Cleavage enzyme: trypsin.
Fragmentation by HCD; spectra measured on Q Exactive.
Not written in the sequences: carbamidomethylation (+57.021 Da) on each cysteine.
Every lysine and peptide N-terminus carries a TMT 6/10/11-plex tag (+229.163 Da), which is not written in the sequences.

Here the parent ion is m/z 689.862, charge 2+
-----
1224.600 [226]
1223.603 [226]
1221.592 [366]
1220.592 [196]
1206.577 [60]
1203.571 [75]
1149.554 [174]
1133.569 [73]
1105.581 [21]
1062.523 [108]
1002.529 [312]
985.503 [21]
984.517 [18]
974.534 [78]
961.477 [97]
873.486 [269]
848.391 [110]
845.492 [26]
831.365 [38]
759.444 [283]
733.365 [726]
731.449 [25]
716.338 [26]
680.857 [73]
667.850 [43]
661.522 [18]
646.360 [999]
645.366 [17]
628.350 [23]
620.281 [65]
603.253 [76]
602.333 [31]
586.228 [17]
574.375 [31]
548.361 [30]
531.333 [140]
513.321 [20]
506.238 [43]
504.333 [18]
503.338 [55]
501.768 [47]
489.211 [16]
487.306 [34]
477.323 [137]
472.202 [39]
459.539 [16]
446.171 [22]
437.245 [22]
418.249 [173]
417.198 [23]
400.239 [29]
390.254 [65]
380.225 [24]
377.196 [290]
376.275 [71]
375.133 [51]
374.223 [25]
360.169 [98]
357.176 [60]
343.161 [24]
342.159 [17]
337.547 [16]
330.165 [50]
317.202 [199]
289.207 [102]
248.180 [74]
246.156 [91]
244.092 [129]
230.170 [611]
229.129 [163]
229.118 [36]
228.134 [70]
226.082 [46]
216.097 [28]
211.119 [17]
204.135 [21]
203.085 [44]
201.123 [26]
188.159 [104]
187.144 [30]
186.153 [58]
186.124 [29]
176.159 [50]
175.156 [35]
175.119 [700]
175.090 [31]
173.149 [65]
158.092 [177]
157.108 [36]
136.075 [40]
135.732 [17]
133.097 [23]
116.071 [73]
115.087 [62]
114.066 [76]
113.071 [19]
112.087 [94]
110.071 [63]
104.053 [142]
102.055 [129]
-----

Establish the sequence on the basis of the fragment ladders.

The 2+ precursor at m/z 689.862 corresponds to a neutral mass of 1377.709 Da.

Start at 19.018 (water plus a proton) and follow the y series from the C-terminus:
y1 175.119: +156.101 = R
y2 246.156: +71.037 = A
y3 377.196: +131.040 = M
y4 506.238: +129.042 = E
y5 620.281: +114.043 = N
y6 733.365: +113.084 = L/I
y7 848.391: +115.026 = D
y8 961.477: +113.086 = L/I
y9 1062.523: +101.046 = T
Intact peptide (MH+) less the final y ion: 316.19 = S with the terminal +229.16

The b-ion series, read from the N-terminus, with a start of 1.007 (one proton):
b1 317.202: +316.195 = S with the terminal +229.16
b2 418.249: +101.047 = T
b3 531.333: +113.084 = L/I
b4 646.360: +115.027 = D
b5 759.444: +113.084 = L/I
b6 873.486: +114.042 = N
b7 1002.529: +129.043 = E
b8 1133.569: +131.040 = M
Last b ion to MH+ minus water: 227.14 = tentatively A + R, or L/I + N, or Q + V, order unknown

Assigned peptide STLDINEMAR, theoretical mass 1377.713 Da. The ladders do not distinguish L from I.

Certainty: very strong, 99%
Ions assigned: 646.360 (b4), 733.365 (y6), 175.119 (y1), 230.170 (intact tag), 1002.529 (b7), 377.196 (y3), 759.444 (b5), 873.486 (b6), 317.202 (b1), 158.092 (y1-NH3), 418.249 (b2), 229.129 (y2-NH3), 104.053 (M immonium), 531.333 (b3), 244.092 (internal-NE), 102.055 (E immonium), 848.391 (y7), 1062.523 (y9), 289.207 (a1), 360.169 (y3-NH3), 961.477 (y8), 112.087 (R-NH3 immonium), 246.156 (y2), 974.534 (a7), 603.253 (y5-NH3), 1133.569 (b8), 680.857 (parent-H2O 2+), 228.134 (internal-IN), 390.254 (a2), 620.281 (y5), 357.176 (internal-INE), 503.338 (a3), 375.133 (internal-NEM), 330.165 (internal-TLD), 226.082 (internal-NE-H2O), 203.085 (internal-MA), 506.238 (y4), 472.202 (internal-DINE), 831.365 (y7-NH3), 229.118 (internal-LD), 157.108 (y1-H2O), 175.090 (internal-MA-CO), 400.239 (b2-H2O), 216.097 (internal-NE-CO), 201.123 (internal-LD-CO), 845.492 (a6), 716.338 (y6-NH3), 731.449 (a5), 343.161 (internal-DIN), 628.350 (b4-H2O), 446.171 (internal-NEMA), 985.503 (b7-NH3), 1105.581 (a8), 513.321 (b3-H2O), 984.517 (b7-H2O), 489.211 (y4-NH3)